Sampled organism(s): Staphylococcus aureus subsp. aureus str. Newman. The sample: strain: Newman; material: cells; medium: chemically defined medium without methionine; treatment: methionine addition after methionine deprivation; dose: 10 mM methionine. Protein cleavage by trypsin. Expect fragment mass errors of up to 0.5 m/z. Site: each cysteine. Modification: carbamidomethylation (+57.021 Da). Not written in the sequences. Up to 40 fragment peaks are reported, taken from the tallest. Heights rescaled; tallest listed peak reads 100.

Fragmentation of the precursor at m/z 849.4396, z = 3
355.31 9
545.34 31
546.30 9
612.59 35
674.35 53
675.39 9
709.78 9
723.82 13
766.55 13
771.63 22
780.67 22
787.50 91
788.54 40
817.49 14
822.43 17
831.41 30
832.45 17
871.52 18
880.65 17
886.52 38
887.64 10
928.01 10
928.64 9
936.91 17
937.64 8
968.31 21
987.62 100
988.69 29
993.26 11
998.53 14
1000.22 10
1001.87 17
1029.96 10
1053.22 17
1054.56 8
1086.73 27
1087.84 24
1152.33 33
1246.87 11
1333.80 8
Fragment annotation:
  545.34 y5
  674.35 y6 +E
  787.50 y7 +L
  886.52 y8 +V
  987.62 y9 +T
  1086.73 y10 +V
  1333.80 y12 +SC
  968.31 y18(2+)
  1053.22 y20(2+) +GI
  612.59 b6
  780.67 b15(2+)
  831.41 b16(2+) +T
  936.91 b18(2+) +VL
  1001.87 b19(2+) +E
  1029.96 b20(2+) +G
  1152.33 b22(2+) +DE
  355.31 y3-H2O
  771.63 b15-H2O(2+)
  871.52 b17-H2O(2+)
  880.65 b17(2+) or b9-NH3
  546.30 y5+i
  675.39 y6+i
  788.54 y7+i
  887.64 y8+i
  988.69 y9+i
Ranking:
* SKIIGIDLGTTNSCVTVLEGDEPK	firm, 99%
Theoretical neutral mass: 2545.2945 Da; Precursor error: +1.0 ppm; Matched intensity: 79%; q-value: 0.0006; Taxon: Staphylococcus aureus; Measured neutral mass: 2545.297 Da; Residues whose order the peaks leave open: S1-I4, G5-I6, D7-N12, S13-C14, D21-E22, P23-K24